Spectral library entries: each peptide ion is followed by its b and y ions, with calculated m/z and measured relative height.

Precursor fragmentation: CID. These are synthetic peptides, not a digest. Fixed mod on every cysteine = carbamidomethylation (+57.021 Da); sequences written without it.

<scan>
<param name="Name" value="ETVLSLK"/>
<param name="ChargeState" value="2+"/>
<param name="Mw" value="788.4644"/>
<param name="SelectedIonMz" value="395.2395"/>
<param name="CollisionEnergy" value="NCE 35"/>
<m_z>147.113 231.098 260.197 280.194 330.166 330.718 347.229 443.250 460.313 530.282 559.381 643.366 660.429</m_z>
<h>0.03 0.01 0.20 0.03 0.01 0.01 1.00 0.01 0.24 0.01 0.06 0.01 0.01</h>
<annotation>"y1" "b2" "y2" "y5++" "b3" "y6++" "y3" "b4" "y4" "b5" "y5" "b6" "y6"</annotation>
</scan>

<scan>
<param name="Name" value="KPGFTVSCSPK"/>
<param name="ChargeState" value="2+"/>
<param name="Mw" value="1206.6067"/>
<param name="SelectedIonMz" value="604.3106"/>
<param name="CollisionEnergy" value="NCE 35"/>
<m_z>226.155 244.166 266.150 283.176 331.198 339.168 359.200 389.692 430.245 439.215 463.226 482.731 491.228 540.263 578.260 630.361 677.329 717.393 778.376 877.424 925.445 964.456 982.466 1061.508 1079.519</m_z>
<h>0.25 0.21 0.02 0.01 0.09 0.01 0.02 0.01 0.10 0.01 0.01 0.03 0.07 0.85 0.29 0.07 0.21 0.05 0.44 0.07 0.33 0.43 0.77 0.07 1.00</h>
<annotation>"b2" "y2" "b5++" "b3" "y3" "y6++" "b7++" "y7++" "b4" "b8++" "y8++" "b9++" "y4" "y10++" "y5" "b6" "y6" "b7" "y7" "b8" "y8" "b9" "y9" "b10" "y10"</annotation>
</scan>

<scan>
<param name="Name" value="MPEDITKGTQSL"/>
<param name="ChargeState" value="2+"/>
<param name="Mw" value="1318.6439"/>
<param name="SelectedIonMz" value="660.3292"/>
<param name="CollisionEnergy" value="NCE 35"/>
<m_z>219.134 229.101 317.182 347.193 358.143 408.202 424.248 448.240 473.170 487.237 505.262 546.283 551.266 586.254 594.782 594.809 633.357 687.302 734.404 815.397 847.488 872.418 962.515 973.466 1091.558 1101.525 1188.557 1188.611</m_z>
<h>0.05 0.03 0.01 0.03 0.10 0.01 0.01 0.02 0.13 0.03 0.07 0.04 0.07 0.55 1.00 1.00 0.14 0.08 0.41 0.11 0.14 0.02 0.17 0.08 0.11 0.13 0.10 0.10</h>
<annotation>"y2" "b2" "y6++" "y3" "b3" "b7++" "y8++" "y4" "b4" "b9++" "y5" "y10++" "b10++" "b5" "b11++" "y11++" "y6" "b6" "y7" "b7" "y8" "b8" "y9" "b9" "y10" "b10" "b11" "y11"</annotation>
</scan>

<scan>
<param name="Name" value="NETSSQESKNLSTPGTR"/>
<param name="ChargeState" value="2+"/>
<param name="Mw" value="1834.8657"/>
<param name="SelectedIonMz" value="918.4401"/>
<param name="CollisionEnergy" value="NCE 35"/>
<m_z>276.167 333.188 345.140 423.227 430.241 432.173 487.275 496.220 519.205 530.791 531.289 553.241 595.312 618.321 647.263 653.299 659.341 702.857 703.823 731.405 746.374 752.350 776.306 780.860 796.897 831.384 845.448 861.419 863.338 973.543 991.433 1060.575 1105.476 1189.617 1218.560 1305.592 1317.676 1404.708 1406.639 1491.740 1503.692 1560.714 1592.787 1661.761</m_z>
<h>0.02 0.02 0.06 0.02 1.00 0.06 0.11 0.02 0.04 0.02 0.41 0.01 0.06 0.69 0.09 0.01 0.04 0.22 0.03 0.47 0.28 0.02 0.10 0.02 0.94 0.01 0.96 0.15 0.10 0.29 0.11 0.72 0.16 0.49 0.30 0.14 0.18 0.18 0.35 0.19 0.01 0.01 0.02 0.02</h>
<annotation>"y2" "y3" "b3" "y8++" "y4" "b4" "y9++" "b9++" "b5" "y10++" "y5" "b10++" "y11++" "y6" "b6" "b12++" "y12++" "y13++" "b13++" "y7" "y14++" "b14++" "b7" "b15++" "y15++" "b16++" "y8" "y16++" "b8" "y9" "b9" "y10" "b10" "y11" "b11" "b12" "y12" "y13" "b13" "y14" "b14" "b15" "y15" "b16"</annotation>
</scan>